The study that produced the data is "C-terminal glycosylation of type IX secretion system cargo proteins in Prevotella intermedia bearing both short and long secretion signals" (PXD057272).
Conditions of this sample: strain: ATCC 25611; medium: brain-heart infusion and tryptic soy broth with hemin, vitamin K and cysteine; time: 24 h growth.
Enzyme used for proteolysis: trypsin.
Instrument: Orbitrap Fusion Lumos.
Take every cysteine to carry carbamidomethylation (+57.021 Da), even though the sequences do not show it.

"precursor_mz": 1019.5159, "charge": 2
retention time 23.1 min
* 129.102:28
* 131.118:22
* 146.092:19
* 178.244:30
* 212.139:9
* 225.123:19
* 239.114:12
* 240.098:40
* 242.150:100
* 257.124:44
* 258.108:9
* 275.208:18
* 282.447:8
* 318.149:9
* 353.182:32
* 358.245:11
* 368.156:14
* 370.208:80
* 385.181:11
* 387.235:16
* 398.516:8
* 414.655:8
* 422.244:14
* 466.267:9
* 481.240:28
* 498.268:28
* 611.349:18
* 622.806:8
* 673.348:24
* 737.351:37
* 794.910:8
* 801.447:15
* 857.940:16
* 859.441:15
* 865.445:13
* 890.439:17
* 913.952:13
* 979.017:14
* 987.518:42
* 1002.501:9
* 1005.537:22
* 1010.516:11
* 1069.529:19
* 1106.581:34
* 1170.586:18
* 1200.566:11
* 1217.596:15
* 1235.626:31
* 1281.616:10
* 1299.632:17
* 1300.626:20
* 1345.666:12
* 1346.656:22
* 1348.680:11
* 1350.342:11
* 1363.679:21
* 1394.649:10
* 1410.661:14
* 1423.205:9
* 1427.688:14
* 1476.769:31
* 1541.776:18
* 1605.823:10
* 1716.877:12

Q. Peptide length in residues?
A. It contains 17 residues.

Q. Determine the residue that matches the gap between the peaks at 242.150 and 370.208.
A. Subtraction gives 128.058, which matches the residue mass of glutamine (Q) (128.059).

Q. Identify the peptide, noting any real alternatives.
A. LQQQLQETGFKGEEM[Oxidation]KK (99%)

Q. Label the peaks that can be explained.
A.
242.150: b2
370.208: b3
987.518: parent-CH4SO²⁺
737.351: y6
1106.581: y10-CH4SO
353.182: b3-NH3
1476.769: y13-CH4SO
1235.626: y11-CH4SO
481.240: b4-NH3
129.102: y1-H2O
498.268: b4
673.348: y6-CH4SO
1005.537: y9-CH4SO
1363.679: y12-CH4SO
1300.626: y11 13C
225.123: b2-NH3
1069.529: y9
275.208: y2
611.349: b5
1170.586: y10
890.439: y15-NH3²⁺
1299.632: y11
801.447: y7-CH4SO
1427.688: y12
422.244: y3
1410.661: y12-NH3
865.445: y7
385.181: QQQ internal
1010.516: parent-H2O²⁺
358.245: y3-CH4SO
1281.616: y11-H2O

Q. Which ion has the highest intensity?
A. The ion at m/z 242.150 is b2, corresponding to the first 2 residues (LQ), charge 1+.

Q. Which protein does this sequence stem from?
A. Phosphonate ABC transporter phosphate-binding periplasmic component (CTI18_05415, A0A1P8JM30), residues 105 to 121; number of other genes with the same peptide: 5.